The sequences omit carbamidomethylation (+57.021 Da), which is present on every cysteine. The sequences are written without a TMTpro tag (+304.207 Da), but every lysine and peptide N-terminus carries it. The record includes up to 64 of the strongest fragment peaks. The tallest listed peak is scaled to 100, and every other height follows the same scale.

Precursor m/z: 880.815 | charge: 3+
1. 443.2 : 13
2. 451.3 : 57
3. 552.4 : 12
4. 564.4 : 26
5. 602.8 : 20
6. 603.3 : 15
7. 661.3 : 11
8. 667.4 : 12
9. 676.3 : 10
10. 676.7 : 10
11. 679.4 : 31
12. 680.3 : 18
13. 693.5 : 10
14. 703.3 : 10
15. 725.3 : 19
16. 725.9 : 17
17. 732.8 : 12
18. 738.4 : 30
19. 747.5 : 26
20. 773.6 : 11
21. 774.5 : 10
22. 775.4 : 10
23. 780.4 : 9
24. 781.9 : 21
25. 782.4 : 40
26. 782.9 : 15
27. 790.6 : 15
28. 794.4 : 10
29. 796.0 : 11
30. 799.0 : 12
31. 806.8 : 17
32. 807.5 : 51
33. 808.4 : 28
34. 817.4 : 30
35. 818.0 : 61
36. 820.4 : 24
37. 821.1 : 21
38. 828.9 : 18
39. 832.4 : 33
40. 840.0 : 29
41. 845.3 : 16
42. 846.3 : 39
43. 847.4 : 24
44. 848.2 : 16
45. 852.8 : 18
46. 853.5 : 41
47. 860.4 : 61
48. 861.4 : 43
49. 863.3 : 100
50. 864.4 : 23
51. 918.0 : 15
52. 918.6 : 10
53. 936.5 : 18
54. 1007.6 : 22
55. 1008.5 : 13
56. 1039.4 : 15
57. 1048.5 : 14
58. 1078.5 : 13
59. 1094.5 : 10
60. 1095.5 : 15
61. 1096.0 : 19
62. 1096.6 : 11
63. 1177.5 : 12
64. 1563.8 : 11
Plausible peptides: {"EIAELPESFEIAAEQDLK": "99%"}
Modified residues: only the fixed ones
Monoisotopic mass: 2639.4191 Da
Share of listed intensity explained: 35%
Protein match: Carrier domain-containing protein (KY5_4560c, A0A291QDB8)
Location: 16-33
Taxon: Streptomyces formicae
Observed mass: 2639.423 Da
Stretches of unproven order: E1-E4, P6-I11
Marked peaks:
ion	m/z
y1+	451.3
y2+	564.4
y3+	679.4
y3+ 13C	680.3
b4+	747.5
b11++	782.4
y4+	807.5
y4+ 13C	808.4
b12++	817.4
b5+	860.4
b5+ 13C	861.4
b14++	918.0
y5+	936.5
y6+	1007.6
y6+ 13C	1008.5
y7+	1078.5

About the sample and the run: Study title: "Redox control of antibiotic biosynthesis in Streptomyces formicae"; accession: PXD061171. Species: Streptomyces formicae. Sample conditions: material: whole-cell biomass; medium: SFM agar; time: 5 days growth. Peptides were produced with trypsin as the protease. Instrument and fragmentation method: Orbitrap Eclipse, CID. Fragment masses are of low resolution, good to about 0.5 m/z.